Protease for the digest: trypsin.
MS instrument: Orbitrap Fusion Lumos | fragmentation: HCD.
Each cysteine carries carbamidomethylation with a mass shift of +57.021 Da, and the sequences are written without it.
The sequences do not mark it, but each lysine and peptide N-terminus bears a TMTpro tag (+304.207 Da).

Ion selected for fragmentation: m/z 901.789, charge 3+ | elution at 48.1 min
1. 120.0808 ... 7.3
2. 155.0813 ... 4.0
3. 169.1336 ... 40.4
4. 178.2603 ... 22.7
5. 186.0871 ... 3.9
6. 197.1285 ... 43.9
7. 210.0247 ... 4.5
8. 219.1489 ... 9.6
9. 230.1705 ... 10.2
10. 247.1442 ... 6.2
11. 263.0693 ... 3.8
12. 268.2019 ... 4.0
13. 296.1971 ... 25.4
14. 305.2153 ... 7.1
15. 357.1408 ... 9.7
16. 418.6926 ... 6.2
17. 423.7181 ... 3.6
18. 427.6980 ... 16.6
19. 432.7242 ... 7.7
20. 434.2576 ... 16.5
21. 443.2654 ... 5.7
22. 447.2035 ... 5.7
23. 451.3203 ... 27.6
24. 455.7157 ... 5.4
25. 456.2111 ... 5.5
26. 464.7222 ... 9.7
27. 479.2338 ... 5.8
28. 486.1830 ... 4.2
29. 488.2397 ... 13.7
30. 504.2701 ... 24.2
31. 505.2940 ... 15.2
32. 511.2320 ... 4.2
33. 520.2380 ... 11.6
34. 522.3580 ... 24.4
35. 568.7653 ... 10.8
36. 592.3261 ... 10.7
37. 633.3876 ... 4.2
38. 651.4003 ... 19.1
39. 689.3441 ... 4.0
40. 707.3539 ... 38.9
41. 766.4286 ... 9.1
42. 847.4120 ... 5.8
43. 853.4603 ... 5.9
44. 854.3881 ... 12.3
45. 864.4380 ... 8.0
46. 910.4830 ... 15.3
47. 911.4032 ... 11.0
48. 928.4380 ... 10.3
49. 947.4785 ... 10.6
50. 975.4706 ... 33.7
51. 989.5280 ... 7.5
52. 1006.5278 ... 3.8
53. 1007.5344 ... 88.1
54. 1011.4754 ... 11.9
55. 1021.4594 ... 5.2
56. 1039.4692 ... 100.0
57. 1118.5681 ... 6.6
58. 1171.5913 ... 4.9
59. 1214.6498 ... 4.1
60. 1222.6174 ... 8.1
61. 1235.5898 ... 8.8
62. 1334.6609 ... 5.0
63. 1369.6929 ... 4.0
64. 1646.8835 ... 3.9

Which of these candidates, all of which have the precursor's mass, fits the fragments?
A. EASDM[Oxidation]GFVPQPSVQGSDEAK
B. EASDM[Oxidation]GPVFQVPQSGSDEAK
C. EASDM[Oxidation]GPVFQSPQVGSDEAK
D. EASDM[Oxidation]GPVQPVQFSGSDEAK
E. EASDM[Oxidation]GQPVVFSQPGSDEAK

Candidate E.

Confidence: 99%
Matched peaks:
- b7, 1039.4692
- y7, 1007.5344
- PV internal, 197.1285
- PV-CO internal, 169.1336
- b4, 707.3539
- b7-CH4SO, 975.4706
- y1, 451.3203
- PVV internal, 296.1971
- y2, 522.3580
- y7++, 504.2701
- y3, 651.4003
- b1, 434.2576
- y6, 910.4830
- b2, 505.2940
- b5, 854.3881
- a7, 1011.4754
- b6, 911.4032
- b3, 592.3261
- PGSD internal, 357.1408
- VF-CO internal, 219.1489
- y4, 766.4286
- b9, 1235.5898
- y9, 1222.6174
- y7-H2O, 989.5280
- imm. F, 120.0808
- cleaved tag, 305.2153
- y8-NH3, 1118.5681
- VF internal, 247.1442
- y5, 853.4603
- b6-CH4SO, 847.4120
- PVVF internal, 443.2654
- b7-H2O, 1021.4594
- b10, 1334.6609
- b9-CH4SO, 1171.5913
- PGSDE internal, 486.1830
- y3-H2O, 633.3876
- y10, 1369.6929
- PG internal, 155.0813
- b4-H2O, 689.3441
- y13-H2O, 1646.8835
- GQ internal, 186.0871
- DM[Oxidation] internal, 263.0693